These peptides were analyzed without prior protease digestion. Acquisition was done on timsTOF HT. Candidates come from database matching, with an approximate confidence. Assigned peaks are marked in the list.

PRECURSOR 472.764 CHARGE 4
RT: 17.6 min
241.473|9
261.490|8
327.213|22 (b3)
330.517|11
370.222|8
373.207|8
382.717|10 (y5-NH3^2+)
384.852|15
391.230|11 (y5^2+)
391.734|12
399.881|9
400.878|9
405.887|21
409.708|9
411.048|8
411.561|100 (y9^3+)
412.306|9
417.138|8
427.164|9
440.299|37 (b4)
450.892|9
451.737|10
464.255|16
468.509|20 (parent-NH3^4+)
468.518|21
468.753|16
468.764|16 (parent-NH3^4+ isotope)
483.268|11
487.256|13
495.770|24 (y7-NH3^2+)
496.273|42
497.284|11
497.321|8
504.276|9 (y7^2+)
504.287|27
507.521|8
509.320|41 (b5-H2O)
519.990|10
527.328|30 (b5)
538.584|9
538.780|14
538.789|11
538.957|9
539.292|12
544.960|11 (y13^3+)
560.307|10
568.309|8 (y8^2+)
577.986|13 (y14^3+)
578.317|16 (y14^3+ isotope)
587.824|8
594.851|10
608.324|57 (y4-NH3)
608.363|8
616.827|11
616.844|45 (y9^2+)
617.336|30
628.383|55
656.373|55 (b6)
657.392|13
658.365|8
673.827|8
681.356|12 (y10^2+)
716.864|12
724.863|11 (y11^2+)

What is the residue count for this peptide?
A total of 15 residues.

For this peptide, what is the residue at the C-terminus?
Arginine, written R.

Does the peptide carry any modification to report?
None to report.

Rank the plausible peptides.
- RVALSEPQPERRFFR, probability 0.99